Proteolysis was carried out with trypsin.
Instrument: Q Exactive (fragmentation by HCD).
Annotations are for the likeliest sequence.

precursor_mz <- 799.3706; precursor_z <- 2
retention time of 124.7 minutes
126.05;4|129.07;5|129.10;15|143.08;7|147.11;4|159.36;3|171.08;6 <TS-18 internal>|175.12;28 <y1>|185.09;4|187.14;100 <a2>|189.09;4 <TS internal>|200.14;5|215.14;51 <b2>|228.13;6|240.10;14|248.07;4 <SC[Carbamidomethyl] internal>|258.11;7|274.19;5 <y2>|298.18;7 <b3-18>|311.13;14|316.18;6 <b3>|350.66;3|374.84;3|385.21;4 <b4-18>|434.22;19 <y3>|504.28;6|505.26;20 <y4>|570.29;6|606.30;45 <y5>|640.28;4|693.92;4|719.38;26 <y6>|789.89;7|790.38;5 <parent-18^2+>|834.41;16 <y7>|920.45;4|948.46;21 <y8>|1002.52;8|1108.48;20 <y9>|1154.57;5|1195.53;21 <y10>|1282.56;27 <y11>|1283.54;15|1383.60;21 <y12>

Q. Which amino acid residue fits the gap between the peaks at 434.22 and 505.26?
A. The spacing of 71.04 matches alanine (A), whose residue mass is 71.04.

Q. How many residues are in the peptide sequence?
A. Residue count: 14.

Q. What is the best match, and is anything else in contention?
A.
1. TLTSSC[Carbamidomethyl]NDITAC[Carbamidomethyl]VR | near certain

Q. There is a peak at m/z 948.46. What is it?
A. It is y8 at m/z 948.46: the last 8 residues (NDITACVR), charge 1+.

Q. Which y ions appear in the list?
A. y1, y2, y3, y4, y5, y6, y7, y8, y9, y10, y11 and y12.

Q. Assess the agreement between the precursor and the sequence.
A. Taking 799.3691 as the calculated m/z, the error equals +1.9 ppm.